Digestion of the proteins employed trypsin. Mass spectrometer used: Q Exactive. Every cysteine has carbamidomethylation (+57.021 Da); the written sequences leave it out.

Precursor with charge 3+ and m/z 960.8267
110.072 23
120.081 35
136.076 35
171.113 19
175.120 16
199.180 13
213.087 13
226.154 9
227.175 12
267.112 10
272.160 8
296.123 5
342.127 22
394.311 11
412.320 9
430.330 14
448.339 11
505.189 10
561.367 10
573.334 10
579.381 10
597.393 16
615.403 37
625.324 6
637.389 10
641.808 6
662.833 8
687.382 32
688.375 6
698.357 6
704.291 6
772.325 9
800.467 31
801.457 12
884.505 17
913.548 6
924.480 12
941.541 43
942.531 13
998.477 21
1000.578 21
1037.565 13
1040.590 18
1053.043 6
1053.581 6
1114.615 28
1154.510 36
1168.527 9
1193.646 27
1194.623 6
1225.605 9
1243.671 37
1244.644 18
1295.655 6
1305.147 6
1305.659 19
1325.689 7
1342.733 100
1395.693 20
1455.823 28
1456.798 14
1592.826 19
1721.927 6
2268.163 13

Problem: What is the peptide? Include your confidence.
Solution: LGTPDEYAQLAEHIVENSLLNGEVIR
ID confidence: 99%

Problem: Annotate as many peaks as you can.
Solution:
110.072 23 imm(H)
120.081 35 unknown
136.076 35 imm(Y)
171.113 19 b2
175.120 16 y1
199.180 13 unknown
213.087 13 unknown
226.154 9 unknown
227.175 12 unknown
267.112 10 unknown
272.160 8 b3
296.123 5 unknown
342.127 22 PDE internal
394.311 11 unknown
412.320 9 unknown
430.330 14 unknown
448.339 11 unknown
505.189 10 PDEY internal
561.367 10 unknown
573.334 10 y5
579.381 10 unknown
597.393 16 unknown
615.403 37 unknown
625.324 6 unknown
637.389 10 unknown
641.808 6 unknown
662.833 8 unknown
687.382 32 y6
688.375 6 unknown
698.357 6 unknown
704.291 6 PDEYAQ internal
772.325 9 unknown
800.467 31 y7
801.457 12 unknown
884.505 17 unknown
913.548 6 y8
924.480 12 unknown
941.541 43 unknown
942.531 13 unknown
998.477 21 unknown
1000.578 21 y9
1037.565 13 unknown
1040.590 18 unknown
1053.043 6 unknown
1053.581 6 unknown
1114.615 28 y10
1154.510 36 unknown
1168.527 9 unknown
1193.646 27 unknown
1194.623 6 unknown
1225.605 9 unknown
1243.671 37 y11
1244.644 18 unknown
1295.655 6 unknown
1305.147 6 y23^2+
1305.659 19 y23^2+ isotope
1325.689 7 y12-NH3
1342.733 100 y12
1395.693 20 unknown
1455.823 28 y13
1456.798 14 unknown
1592.826 19 unknown
1721.927 6 y15
2268.163 13 y20

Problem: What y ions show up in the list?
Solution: y1, y5, y6, y7, y8, y9, y10, y11, y12, y13, y15, y20 and y23.

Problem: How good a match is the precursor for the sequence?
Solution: Since the calculated m/z is 960.8294, the error works out to -2.9 ppm.

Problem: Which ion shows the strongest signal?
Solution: At m/z 1342.733: y12, corresponding to the last 12 residues (VENSLLNGEVIR), charge 1+.